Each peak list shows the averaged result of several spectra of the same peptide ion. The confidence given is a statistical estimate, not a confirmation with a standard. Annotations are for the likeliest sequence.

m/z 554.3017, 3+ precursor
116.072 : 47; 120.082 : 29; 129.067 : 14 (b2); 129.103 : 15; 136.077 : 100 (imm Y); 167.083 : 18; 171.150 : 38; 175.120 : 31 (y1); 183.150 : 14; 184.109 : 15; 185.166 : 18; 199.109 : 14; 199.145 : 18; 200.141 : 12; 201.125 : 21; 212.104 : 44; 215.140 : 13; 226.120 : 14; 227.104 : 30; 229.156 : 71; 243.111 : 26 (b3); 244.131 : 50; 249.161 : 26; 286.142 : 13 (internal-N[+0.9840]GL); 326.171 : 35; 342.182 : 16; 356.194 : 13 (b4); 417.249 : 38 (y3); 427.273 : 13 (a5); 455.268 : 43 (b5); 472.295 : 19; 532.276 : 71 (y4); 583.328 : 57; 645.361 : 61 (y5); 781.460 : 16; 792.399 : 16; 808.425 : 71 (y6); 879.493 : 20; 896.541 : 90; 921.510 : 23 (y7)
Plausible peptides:
1. GANLVN[+0.9840]GLLYIDLER (99%)
PTMs: deamidation on N6 | Chemical formula: C74H121N19O24 | Theoretical neutral mass: 1659.8832 Da | Explained intensity: 40% | Cleavages seen: 10 of 14 | Protein: Small heat shock protein IbpA (ibpA, P0C054) | Position in protein: 109-123

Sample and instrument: Organism(s): Escherichia coli. Tandem mass spectra were obtained by HCD.